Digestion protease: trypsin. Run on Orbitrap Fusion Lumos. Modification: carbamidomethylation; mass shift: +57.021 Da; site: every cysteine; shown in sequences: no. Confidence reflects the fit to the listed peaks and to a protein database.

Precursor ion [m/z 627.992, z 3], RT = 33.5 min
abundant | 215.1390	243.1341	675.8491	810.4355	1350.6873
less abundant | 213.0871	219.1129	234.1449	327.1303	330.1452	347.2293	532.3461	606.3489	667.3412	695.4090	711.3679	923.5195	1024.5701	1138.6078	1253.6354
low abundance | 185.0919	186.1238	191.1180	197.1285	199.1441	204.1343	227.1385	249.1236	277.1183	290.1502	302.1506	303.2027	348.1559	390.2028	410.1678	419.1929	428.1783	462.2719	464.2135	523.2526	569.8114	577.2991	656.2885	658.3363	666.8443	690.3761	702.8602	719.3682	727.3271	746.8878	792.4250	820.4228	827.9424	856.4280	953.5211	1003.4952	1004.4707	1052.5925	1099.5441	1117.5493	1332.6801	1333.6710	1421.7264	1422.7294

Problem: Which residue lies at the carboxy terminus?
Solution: Lysine [K].

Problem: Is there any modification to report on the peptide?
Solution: No, none.

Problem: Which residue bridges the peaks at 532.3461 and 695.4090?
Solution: The residue matching the gap of 163.0629 is tyrosine (Y), residue mass 163.0633.

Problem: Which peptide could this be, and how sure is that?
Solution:
1. IEFAAPDNTIDYGKISK | near certain

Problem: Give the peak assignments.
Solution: int. PD-CO = 185.0919; int. GK = 186.1238; int. FA-CO = 191.1180; int. PD = 213.0871; a2 = 215.1390; int. FA = 219.1129; y2 = 234.1449; b2 = 243.1341; int. EF-CO = 249.1236; int. EF = 277.1183; int. FAA = 290.1502; int. PDN = 327.1303; int. EFA-H2O = 330.1452; y3 = 347.2293; int. EFA = 348.1559; b3 = 390.2028; int. EFAA = 419.1929; int. PDNT = 428.1783; int. YGKI = 462.2719; int. DYGK = 464.2135; y5 = 532.3461; y10²⁺ = 569.8114; int. PDNTID = 656.2885; y12-H2O²⁺ = 666.8443; y12-NH3²⁺ = 667.3412; y12²⁺ = 675.8491; y6 = 695.4090; y13-NH3²⁺ = 702.8602; y13²⁺ = 711.3679; y14²⁺ = 746.8878; y7-H2O = 792.4250; y7 = 810.4355; y15²⁺ = 820.4228; y8 = 923.5195; y9 = 1024.5701; y10 = 1138.6078; y11 = 1253.6354; y12-H2O = 1332.6801; y12-NH3 = 1333.6710; y12 = 1350.6873; y13 = 1421.7264; y13 M+1 = 1422.7294